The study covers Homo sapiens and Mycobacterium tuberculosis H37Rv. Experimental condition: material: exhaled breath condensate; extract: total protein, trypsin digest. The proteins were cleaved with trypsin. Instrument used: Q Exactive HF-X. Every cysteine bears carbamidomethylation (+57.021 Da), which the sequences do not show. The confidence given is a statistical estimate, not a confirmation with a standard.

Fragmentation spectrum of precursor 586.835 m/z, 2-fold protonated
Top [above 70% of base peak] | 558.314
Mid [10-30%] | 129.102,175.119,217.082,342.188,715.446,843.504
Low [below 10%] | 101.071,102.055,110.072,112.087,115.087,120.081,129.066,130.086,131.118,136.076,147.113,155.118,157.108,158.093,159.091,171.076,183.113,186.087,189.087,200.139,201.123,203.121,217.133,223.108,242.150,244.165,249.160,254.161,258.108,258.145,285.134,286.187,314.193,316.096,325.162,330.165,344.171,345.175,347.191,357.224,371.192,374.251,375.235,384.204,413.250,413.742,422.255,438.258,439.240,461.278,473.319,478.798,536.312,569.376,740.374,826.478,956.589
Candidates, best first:
  TDLQELVAKR (confidence 0.99)
Explained intensity: 37%
Bond coverage: 7 of 9
Source protein: Vitamin D-binding protein (GC, Q3MHN5)
Position in protein: 435-444
Taxon: Bos taurus
Annotated peaks: 101.071 (immonium Q), 102.055 (immonium E), 112.087 (immonium R-NH3), 157.108 (y1-H2O), 158.093 (y1-NH3), 175.119 (y1), 189.087 (a2), 217.082 (b2), 286.187 (y2-NH3), 330.165 (b3), 357.224 (y3-NH3), 371.192 (internal LQE), 374.251 (y3), 413.250 (y7-H2O²⁺), 413.742 (y7-NH3²⁺), 422.255 (y7²⁺), 473.319 (y4), 478.798 (y8²⁺), 536.312 (y9²⁺), 569.376 (y5-NH3), 715.446 (y6), 826.478 (y7-NH3), 843.504 (y7), 956.589 (y8)